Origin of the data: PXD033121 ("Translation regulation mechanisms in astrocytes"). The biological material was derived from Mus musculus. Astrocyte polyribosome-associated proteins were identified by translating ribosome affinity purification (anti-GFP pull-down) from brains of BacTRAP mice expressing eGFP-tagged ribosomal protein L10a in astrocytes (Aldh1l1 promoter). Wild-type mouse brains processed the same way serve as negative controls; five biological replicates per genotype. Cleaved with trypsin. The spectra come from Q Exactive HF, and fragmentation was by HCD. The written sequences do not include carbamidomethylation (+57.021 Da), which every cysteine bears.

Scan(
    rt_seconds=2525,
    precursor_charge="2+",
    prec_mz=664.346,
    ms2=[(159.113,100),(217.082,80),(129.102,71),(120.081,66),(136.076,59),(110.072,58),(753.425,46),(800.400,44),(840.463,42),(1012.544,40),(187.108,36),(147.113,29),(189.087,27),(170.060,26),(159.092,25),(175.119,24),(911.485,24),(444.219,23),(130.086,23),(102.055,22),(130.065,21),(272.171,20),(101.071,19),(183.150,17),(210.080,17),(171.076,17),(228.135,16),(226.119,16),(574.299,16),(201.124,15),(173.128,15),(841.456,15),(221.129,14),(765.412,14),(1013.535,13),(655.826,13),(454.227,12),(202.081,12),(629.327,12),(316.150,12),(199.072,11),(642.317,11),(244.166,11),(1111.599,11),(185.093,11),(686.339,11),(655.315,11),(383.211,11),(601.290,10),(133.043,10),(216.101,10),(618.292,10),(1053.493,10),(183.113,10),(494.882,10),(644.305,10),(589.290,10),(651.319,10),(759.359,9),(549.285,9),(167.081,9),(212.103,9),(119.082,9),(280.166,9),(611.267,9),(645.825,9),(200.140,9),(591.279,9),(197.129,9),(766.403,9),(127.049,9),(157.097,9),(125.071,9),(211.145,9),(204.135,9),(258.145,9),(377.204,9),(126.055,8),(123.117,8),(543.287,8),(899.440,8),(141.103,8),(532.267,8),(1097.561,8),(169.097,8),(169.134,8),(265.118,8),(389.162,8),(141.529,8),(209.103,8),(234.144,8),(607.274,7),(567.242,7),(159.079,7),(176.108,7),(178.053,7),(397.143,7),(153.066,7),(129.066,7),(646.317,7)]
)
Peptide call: SEVTASPLVGPDR
Match probability: 99%
PTMs: none
Chemical formula: C56H94N16O21
Calculated mass: 1326.6779 Da
Bond coverage: 8 of 12
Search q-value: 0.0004
Organism: Mus musculus
Observed mass: 1326.677 Da
Fragment assignments:
  102.055 Imm-E
  175.119 y1
  189.087 a2
  199.072 b2-H2O
  217.082 b2
  316.150 b3
  444.219 y4
  543.287 y5
  655.826 parent-NH3²⁺
  753.425 y7
  840.463 y8
  911.485 y9
  1012.544 y10
  1111.599 y11